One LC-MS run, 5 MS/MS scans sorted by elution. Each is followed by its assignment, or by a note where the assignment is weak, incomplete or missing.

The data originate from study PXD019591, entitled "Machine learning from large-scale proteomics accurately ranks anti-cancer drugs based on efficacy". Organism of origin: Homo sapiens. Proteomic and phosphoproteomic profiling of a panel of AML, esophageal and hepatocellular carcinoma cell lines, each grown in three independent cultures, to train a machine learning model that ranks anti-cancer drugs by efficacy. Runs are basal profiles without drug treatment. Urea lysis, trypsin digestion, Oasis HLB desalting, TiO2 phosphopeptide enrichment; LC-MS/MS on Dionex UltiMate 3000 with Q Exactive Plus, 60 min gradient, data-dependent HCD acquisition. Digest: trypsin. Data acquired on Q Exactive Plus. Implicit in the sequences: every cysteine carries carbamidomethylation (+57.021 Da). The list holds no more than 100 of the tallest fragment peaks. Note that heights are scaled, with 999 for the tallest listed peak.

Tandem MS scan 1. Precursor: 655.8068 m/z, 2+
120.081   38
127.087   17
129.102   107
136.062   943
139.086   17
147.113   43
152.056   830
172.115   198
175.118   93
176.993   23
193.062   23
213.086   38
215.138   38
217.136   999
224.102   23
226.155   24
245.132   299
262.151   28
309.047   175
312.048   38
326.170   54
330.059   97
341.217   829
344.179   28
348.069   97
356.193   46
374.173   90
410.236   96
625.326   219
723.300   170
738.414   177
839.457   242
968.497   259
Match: no reliable match

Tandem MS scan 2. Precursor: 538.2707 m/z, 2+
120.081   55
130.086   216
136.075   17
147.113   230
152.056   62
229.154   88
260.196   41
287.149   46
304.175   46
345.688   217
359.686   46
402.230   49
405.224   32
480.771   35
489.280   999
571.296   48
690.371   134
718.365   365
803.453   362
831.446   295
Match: FRTPS(ph)FLK
Reliability: 75%
Close rivals: FRT(ph)PSFLK, probability 15%
Positional isomers that this scan does not fully resolve.
Ions assigned (top candidate):
120.081 → immonium F
130.086 → y_1-NH3
147.113 → y_1
260.196 → y_2
287.149 → b_2-NH3
304.175 → b_2
359.686 → b_6-H3PO4²⁺
405.224 → b_3
489.280 → prec-H3PO4²⁺
571.296 → b_5-H3PO4
718.365 → b_6-H3PO4
831.446 → b_7-H3PO4

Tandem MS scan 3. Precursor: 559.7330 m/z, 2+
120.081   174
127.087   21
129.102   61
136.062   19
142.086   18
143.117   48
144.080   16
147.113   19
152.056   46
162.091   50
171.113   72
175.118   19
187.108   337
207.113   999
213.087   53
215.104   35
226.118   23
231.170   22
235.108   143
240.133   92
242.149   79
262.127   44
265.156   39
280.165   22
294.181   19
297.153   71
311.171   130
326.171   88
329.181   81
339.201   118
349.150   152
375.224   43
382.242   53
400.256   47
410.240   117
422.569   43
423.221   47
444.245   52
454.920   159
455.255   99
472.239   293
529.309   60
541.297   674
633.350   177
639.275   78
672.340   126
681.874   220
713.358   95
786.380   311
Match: SFNMPS(ph)LDK
Reliability: 90%
Mods: phosphorylation on S6 | Explained intensity: 49% | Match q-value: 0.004 | Residues the ladder does not order: S1-F2, P5-S6, L7-D8
Ions assigned:
120.081 → immonium F
129.102 → y_1-H2O
147.113 → y_1
207.113 → a_2
235.108 → b_2
349.150 → b_3
375.224 → y_3
444.245 → y_4-H3PO4
541.297 → y_5-H3PO4
639.275 → y_5
672.340 → y_6-H3PO4
786.380 → y_7-H3PO4

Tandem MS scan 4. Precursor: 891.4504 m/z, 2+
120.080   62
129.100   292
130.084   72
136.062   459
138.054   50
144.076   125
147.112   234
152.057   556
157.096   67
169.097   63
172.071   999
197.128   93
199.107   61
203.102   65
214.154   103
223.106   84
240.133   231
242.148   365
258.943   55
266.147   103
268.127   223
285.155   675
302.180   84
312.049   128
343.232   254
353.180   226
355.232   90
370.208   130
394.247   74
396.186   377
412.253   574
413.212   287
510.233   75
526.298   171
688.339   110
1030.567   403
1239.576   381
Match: unassigned

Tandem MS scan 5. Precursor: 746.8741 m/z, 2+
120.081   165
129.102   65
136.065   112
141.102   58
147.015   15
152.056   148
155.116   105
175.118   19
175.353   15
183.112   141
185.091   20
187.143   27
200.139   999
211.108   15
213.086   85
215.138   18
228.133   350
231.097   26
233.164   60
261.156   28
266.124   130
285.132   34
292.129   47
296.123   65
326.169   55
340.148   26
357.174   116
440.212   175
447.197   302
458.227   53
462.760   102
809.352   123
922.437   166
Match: unidentified